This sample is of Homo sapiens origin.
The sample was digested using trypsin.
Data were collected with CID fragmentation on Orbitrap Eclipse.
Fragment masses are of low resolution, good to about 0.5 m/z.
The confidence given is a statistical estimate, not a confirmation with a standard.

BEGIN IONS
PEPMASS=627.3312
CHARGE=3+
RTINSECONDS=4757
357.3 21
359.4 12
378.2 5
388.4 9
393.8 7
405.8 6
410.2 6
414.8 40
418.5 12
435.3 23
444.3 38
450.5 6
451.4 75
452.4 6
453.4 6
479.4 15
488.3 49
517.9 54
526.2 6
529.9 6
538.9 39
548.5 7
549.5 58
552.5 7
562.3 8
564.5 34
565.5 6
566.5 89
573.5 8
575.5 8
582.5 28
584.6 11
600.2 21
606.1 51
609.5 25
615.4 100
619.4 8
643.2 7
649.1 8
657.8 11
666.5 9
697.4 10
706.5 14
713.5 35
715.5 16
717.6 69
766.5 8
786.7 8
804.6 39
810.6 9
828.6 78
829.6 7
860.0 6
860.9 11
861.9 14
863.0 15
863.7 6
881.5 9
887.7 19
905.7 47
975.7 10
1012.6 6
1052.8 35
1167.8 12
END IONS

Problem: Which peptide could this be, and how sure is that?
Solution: [TMTpro]-IMPASTFDM[Oxidation]DK[TMTpro] - near certain, 99%

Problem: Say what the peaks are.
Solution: 566.5 y2, 828.6 y4, 451.4 y1, 717.6 b4, 549.5 b2, 517.9 b7-H2O²⁺, 488.3 y5²⁺, 905.7 b6, 804.6 b5, 538.9 y6²⁺, 444.3 b6-H2O²⁺, 1052.8 b7, 713.5 y3, 582.5 y7²⁺, 357.3 y3²⁺, 715.5 b10²⁺, 479.4 y5-H2O²⁺, 706.5 b10-H2O²⁺, 418.5 b1, 359.4 b4²⁺, 1167.8 b8, 584.6 b8²⁺, 975.7 y5, 666.5 y9²⁺, 810.6 y4-H2O, 575.5 b8-H2O²⁺, 649.1 b9-H2O²⁺, 573.5 y7-H2O²⁺, 548.5 y2-H2O, 393.8 b5-H2O²⁺, 829.6 y4 isotope, 529.9 y6-H2O²⁺, 452.4 y1 isotope

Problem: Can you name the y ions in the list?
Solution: y1, y2, y3, y4, y5, y6, y7 and y9.